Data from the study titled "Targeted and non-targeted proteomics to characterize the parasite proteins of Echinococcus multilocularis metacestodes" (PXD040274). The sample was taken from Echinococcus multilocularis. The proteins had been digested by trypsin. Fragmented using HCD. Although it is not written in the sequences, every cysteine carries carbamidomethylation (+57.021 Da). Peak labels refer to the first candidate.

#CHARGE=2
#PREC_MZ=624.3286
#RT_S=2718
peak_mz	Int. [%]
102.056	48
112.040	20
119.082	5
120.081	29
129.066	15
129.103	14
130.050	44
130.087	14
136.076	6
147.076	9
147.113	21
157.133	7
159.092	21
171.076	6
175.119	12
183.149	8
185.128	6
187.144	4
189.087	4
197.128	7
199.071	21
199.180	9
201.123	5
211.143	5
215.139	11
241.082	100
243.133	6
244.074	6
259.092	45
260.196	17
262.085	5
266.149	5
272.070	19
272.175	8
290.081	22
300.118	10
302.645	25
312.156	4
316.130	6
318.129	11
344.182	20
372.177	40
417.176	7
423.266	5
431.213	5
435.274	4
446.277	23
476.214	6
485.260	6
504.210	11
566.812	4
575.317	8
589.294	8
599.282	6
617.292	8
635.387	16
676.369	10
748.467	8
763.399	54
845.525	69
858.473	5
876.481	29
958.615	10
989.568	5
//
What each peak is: 147.113 y1 | 260.196 y2 | 446.277 y3 | 575.317 y4 | 676.369 y5 | 763.399 y6 | 876.481 y7 | 989.568 y8 | 130.050 b1 | 259.092 b2 | 372.177 b3 | 485.260 b4 | 129.103 y1-18 | 130.087 y1-17 | 858.473 y7-18 | 241.082 b2-18 | 102.056 a1 | 344.182 a3 | 171.076 int. ST-18 | 189.087 int. ST | 201.123 int. LS | 215.139 int. EL-28 | 243.133 int. EL | 300.118 int. STE-18 | 316.130 int. EW | 318.129 int. STE | 417.176 int. TEW | 431.213 int. LSTE | 504.210 int. STEW | 159.092 imm(W)
Assignment: [Acetyl]-SELLSTEWLK
Certainty: 0.99
Modified residues: acetylation on the N-terminus | Elemental formula: C57H90N12O19 | Monoisotopic mass: 1246.6445 Da | Matched intensity: 60% | Bonds covered: 9 of 9 | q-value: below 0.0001 | Species: Echinococcus multilocularis | Neutral mass: 1246.643 Da | Stretches of unproven order: none